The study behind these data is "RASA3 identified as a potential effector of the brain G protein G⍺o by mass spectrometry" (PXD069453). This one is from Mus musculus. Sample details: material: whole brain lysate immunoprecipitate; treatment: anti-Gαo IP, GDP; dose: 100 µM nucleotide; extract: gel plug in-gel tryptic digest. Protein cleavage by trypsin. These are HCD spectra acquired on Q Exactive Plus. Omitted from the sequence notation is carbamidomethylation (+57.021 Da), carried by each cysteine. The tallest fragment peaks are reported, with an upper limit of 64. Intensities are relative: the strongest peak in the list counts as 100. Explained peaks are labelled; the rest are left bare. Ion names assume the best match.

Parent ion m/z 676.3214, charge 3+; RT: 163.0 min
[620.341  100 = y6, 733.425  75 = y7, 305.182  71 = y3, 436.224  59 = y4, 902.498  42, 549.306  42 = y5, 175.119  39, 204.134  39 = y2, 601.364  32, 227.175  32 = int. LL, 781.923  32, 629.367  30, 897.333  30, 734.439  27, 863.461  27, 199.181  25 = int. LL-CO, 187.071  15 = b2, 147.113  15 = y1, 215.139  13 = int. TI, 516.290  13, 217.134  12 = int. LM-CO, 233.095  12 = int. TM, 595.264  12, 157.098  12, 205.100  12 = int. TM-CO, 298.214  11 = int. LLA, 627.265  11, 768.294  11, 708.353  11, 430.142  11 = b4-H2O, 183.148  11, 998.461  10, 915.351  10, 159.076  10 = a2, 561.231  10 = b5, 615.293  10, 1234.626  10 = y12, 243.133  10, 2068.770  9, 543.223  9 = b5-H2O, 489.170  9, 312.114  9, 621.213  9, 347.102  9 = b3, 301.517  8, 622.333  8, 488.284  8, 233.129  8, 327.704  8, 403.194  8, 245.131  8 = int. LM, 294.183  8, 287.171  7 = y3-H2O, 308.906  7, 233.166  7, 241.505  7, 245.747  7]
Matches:
1. ADCTITMADSDLLALMTGK (prob. 0.99)
Formula: C83H143N21O31S3
Monoisotopic mass: 2025.9421 Da
Intensity explained: 55%
Backbone bonds with an ion: 11 of 18
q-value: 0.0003
Protein match: Sterol carrier protein 2 (Scp2, P32020)
Protein positions: 493-511
Precursor neutral mass: 2025.942 Da